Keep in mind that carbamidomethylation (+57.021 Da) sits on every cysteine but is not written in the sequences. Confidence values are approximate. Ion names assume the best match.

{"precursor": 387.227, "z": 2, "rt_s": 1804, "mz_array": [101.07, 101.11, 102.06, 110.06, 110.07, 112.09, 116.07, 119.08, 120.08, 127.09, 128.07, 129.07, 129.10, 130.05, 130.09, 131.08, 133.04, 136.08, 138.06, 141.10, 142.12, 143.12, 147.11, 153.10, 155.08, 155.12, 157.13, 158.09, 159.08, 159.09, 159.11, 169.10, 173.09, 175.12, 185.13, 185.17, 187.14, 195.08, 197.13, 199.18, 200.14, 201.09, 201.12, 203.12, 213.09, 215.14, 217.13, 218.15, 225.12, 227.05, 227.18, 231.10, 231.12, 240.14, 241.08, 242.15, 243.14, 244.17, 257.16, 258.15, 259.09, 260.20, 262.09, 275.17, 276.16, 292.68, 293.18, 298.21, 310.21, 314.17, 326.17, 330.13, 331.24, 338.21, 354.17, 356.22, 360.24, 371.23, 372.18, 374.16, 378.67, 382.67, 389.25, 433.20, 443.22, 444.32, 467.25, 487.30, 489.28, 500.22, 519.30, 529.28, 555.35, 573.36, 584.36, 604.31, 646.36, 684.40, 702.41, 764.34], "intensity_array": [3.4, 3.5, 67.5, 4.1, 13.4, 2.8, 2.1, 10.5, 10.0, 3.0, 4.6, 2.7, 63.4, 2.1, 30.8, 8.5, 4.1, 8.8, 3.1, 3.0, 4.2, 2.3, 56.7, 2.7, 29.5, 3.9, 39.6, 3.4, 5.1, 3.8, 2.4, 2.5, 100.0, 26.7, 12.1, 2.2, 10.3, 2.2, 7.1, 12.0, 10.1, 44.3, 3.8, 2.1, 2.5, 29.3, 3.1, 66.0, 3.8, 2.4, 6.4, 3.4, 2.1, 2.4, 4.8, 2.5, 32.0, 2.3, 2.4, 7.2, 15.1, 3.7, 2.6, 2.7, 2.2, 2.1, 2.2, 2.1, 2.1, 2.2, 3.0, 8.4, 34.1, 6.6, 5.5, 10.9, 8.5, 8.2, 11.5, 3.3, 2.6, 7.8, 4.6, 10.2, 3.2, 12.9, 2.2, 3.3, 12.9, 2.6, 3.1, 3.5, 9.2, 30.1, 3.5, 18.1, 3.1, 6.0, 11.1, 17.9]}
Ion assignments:
147.11,y1
218.15,y2
331.24,y3
444.32,y4
573.36,y5
702.41,y6
201.09,b2
330.13,b3
443.22,b4
129.10,y1-H2O
130.09,y1-NH3
200.14,y2-H2O
201.12,y2-NH3
555.35,y5-H2O
684.40,y6-H2O
173.09,a2
298.21,internal IIA
338.21,internal EII-H2O
354.17,internal EEI-H2O
356.22,internal EII
372.18,internal EEI
101.11,imm(K)
102.06,imm(E)
Potential peptides: {"AEEIIAK": "99%"}
Modified residues: none
Monoisotopic mass: 772.4331 Da
Bond coverage: 6 of 6
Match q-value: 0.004
From protein: Uncharacterized protein (CAALFM_C200400CA, A0A1D8PG37)
Species: Candida albicans
Stretches of unproven order: none

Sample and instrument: The specimen is from Candida albicans. Recorded for this sample: material: isolated mitochondria; extract: FASP trypsin digest. Digestion enzyme: trypsin. Tandem mass spectra were obtained on LTQ Orbitrap Elite by means of HCD fragmentation.